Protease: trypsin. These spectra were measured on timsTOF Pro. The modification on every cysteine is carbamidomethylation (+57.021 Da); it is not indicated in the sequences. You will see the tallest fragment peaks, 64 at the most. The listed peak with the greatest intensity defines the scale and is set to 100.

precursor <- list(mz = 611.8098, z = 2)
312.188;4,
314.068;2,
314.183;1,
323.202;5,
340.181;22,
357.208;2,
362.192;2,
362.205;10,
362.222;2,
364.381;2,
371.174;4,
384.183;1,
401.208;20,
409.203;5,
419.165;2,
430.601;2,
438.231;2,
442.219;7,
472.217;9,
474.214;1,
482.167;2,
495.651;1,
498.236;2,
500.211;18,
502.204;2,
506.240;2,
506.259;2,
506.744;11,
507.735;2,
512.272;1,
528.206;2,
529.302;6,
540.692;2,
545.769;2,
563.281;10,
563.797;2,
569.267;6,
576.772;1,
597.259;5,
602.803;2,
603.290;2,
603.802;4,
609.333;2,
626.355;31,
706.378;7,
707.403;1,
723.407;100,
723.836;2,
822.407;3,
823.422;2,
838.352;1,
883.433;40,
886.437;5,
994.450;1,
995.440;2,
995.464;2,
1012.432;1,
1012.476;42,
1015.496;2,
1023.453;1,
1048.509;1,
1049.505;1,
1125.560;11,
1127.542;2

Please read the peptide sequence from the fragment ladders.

Precursor neutral mass is 1221.605 Da (m/z 611.8098, charge state 2+).

From the C-terminus, the y series, with water plus one proton (19.018) as its origin:
y(n) 401.208: +382.190 = unidentified residues
y(n) 529.302: +128.094 = K
y(n) 626.355: +97.053 = P
y(n) 723.407: +97.052 = P
y(n) 883.433: +160.026 = C(+57.02)
y(n) 1012.476: +129.043 = E
y(n) 1125.560: +113.084 = L/I
End of the y ladder to MH+: 97.05 = P

b ladder (N-terminus first), start = proton (1.007):
b(n) 340.181: +339.174 = unidentified residues
b(n) 500.211: +160.030 = C(+57.02)
b(n) 597.259: +97.048 = P
b(n) 822.407: +225.148 = maybe K + P; order not shown
b(n) 1048.509: +226.102 = maybe E + P; order not shown
How far from the last b ion to MH+ minus water? 156.09 = R

Together the steps give PLECPPK[226.102]R, with each open stretch written as its mass. L is written for L/I.

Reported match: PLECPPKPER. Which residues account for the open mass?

PE accounts for the 226.102 gap (calc. 226.095).
Total: 1221.618 Da calculated, 1221.605 Da from the precursor.

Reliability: firm
Fragment assignments:
* 723.407 = y(6)
* 1012.476 = y(8)
* 883.433 = y(7)
* 626.355 = y(5)
* 340.181 = b(3)
* 401.208 = y(3)
* 500.211 = b(4)
* 1125.560 = y(9)
* 506.744 = y(8)++
* 563.281 = y(9)++
* 362.205 = y(6)++
* 472.217 = a(4)
* 442.219 = y(7)++
* 706.378 = y(6)-NH3
* 569.267 = a(5)
* 529.302 = y(4)
* 597.259 = b(5)
* 323.202 = internal PPK
* 312.188 = a(3)
* 822.407 = b(7)
* 995.464 = y(8)-NH3
* 602.803 = parent-H2O++
* 609.333 = y(5)-NH3
* 498.236 = y(8)-NH3++
* 603.290 = parent-NH3++
* 512.272 = y(4)-NH3
* 994.450 = y(8)-H2O
* 1049.505 = b(9) iso1
* 384.183 = y(3)-NH3
* 1048.509 = b(9)